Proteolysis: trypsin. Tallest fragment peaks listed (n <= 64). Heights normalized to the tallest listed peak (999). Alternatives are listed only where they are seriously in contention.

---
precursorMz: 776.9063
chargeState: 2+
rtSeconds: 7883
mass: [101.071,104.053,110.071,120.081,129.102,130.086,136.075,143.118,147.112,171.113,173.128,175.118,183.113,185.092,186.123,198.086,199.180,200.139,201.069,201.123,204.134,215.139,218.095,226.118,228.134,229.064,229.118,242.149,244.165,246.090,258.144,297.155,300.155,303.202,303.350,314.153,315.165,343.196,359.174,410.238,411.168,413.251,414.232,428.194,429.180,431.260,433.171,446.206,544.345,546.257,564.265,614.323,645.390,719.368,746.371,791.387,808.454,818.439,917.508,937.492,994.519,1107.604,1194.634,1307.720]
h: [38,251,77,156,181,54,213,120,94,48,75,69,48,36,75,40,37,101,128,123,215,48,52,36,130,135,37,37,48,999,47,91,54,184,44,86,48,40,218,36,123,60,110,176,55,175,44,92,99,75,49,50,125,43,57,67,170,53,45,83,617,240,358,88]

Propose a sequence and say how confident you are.
MNLSLGEYTLQVGK
Estimated probability: 99%

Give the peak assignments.
ion	m/z
imm(Q)	101.07
imm(M)	104.05
y1-H2O	129.10
y1-NH3	130.09
imm(Y)	136.08
int(LG-CO)	143.12
y1	147.11
int(LG)	171.11
int(LS-CO)	173.13
int(LS-H2O)	183.11
y2-H2O	186.12
int(NL-CO)	200.14
int(LS)	201.12
y2	204.13
int(TL)	215.14
a2	218.10
int(NL)	228.13
b2-NH3	229.06
int(LQ)	242.15
b2	246.09
int(SLG)	258.14
int(NLS-H2O)	297.16
int(LGE)	300.16
y3	303.20
int(NLS)	315.17
int(TLQ)	343.20
b3	359.17
y4-H2O	413.25
y4-NH3	414.23
b4-H2O	428.19
b4-NH3	429.18
y4	431.26
b4	446.21
y5	544.35
y6	645.39
y7	808.45
y8	937.49
y9	994.52
y10	1107.60
y11	1194.63
y12	1307.72

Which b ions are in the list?
b2, b3 and b4.

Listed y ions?
y1, y2, y3, y4, y5, y6, y7, y8, y9, y10, y11 and y12.

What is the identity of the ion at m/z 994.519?
That peak, m/z 994.519, is y9: the last 9 residues (GEYTLQVGK), charge 1+.